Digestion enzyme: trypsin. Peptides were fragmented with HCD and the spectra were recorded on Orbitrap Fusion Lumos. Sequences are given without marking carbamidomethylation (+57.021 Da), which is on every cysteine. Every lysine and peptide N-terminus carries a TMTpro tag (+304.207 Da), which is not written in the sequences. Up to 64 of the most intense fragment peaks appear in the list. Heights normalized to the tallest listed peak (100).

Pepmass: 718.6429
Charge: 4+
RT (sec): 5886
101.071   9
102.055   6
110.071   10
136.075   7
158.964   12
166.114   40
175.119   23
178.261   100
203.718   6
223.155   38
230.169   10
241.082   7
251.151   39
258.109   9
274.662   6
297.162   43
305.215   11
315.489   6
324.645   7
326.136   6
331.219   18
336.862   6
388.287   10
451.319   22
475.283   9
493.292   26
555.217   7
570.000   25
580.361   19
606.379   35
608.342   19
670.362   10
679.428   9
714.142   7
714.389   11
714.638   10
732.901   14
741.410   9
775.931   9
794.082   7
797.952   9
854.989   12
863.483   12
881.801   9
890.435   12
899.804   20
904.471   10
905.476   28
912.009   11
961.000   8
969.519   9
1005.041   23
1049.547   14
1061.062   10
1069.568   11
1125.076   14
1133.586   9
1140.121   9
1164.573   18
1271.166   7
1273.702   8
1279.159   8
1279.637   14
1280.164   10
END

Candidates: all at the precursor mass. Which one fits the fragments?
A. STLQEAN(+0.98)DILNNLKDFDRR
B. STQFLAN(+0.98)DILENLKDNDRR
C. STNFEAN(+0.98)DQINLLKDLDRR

A; STLQEAN(+0.98)DILNNLKDFDRR. The b and y ions that match come to 21 for A, 6 for B and 6 for C.

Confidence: 99%
Identified fragments:
Q immonium: 101.071
E immonium: 102.055
y2++: 166.114
y1: 175.119
int QE: 258.109
y4++: 297.162
cleaved tag: 305.215
y2: 331.219
b2-H2O: 475.283
b2: 493.292
y11+++: 570.000
b3: 606.379
y12+++: 608.342
y14+++: 670.362
p-H2O++++: 714.142
p-NH3++++: 714.389
p-NH3++++ M+1: 714.638
y9-NH3++: 732.901
y9++: 741.410
y10++: 797.952
b5: 863.483
y12++: 912.009
y13-NH3++: 961.000
y13++: 969.519
y14++: 1005.041
b7: 1049.547
y15++: 1069.568
y16-NH3++: 1125.076
y16++: 1133.586
b15++: 1140.121
b8: 1164.573
b17++: 1271.166